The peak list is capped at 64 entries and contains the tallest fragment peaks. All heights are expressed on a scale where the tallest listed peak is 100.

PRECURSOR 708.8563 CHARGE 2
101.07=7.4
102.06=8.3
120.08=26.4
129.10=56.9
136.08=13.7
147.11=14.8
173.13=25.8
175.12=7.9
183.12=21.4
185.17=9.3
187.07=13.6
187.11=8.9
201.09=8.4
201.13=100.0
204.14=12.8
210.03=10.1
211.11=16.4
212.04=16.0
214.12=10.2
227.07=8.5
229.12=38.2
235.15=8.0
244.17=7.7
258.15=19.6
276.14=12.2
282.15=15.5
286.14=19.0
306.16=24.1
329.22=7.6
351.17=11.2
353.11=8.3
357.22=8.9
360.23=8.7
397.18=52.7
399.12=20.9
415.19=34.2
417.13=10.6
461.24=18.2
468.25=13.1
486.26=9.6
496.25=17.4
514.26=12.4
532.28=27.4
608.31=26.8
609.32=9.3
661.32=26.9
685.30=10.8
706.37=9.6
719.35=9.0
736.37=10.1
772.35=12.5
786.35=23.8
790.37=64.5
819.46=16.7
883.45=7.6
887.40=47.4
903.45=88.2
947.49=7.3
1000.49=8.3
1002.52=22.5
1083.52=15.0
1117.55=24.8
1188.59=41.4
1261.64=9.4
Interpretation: EVADVIEEGDNVK, high, 99%
Modifications: none; Formula: C59H97N15O25; Share of listed intensity explained: 57%; Backbone bonds with an ion: 9 of 12; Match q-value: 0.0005; Protein's organism: Leuconostoc gelidum; Measured neutral mass: 1415.698 Da; Specificity: one end was not made by the enzyme; Residues whose order the peaks leave open: E1-V2, G9-D10, N11-V12
Peak labels:
201.13	a2
903.45	y8
790.37	y7
129.10	y1-H2O
397.18	b4-H2O
1188.59	y11
229.12	b2
415.19	b4
532.28	y5
661.32	y6
1117.55	y10
1002.52	y9
286.14	int VAD
496.25	b5-H2O
211.11	b2-H2O
282.15	b3-H2O
147.11	y1
187.07	int AD
772.35	y7-H2O
514.26	b5
214.12	int NV
486.26	a5
360.23	y3
102.06	a1

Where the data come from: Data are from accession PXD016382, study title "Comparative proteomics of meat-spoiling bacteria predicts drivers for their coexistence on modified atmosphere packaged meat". The sample: material: bacterial cells; medium: meat simulation medium; time: exponential growth phase. Enzyme: trypsin. Mass spectrometer Q Exactive HF-X, fragmentation HCD.